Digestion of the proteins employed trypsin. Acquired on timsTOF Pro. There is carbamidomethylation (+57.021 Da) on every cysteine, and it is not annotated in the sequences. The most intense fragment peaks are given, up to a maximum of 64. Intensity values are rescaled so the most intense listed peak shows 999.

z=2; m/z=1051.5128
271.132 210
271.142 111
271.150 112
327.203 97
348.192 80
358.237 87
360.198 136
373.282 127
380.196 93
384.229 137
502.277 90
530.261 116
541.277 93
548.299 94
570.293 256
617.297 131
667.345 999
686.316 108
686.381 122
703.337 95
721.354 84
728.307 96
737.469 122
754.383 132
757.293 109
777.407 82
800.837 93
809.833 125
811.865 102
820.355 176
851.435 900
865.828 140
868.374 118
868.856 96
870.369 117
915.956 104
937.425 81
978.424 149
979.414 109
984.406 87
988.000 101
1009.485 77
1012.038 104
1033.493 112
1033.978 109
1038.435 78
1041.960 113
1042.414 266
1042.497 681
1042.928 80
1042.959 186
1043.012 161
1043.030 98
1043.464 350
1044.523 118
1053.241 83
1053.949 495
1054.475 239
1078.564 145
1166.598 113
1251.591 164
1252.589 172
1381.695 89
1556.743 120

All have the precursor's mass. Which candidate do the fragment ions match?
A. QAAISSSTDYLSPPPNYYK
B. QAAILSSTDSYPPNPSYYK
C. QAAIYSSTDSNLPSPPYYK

QAAIYSSTDSNLPSPPYYK (C). Matched b and y ions stand at 3 for A, 2 for B and 10 for C.

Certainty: very strong, 99%
Fragment assignments: b3+ 271.142, int(AIY) 348.192, b4+ 384.229, b5-NH3+ 530.261, y4+ 570.293, b6-NH3+ 617.297, y5+ 667.345, b7-H2O+ 703.337, b7+ 721.354, y6+ 754.383, y7+ 851.435, b9+ 937.425, p-H2O++ 1042.497, p-NH3++ 1043.012, y9+ 1078.564, b12+ 1251.591, b12+ isotope 1252.589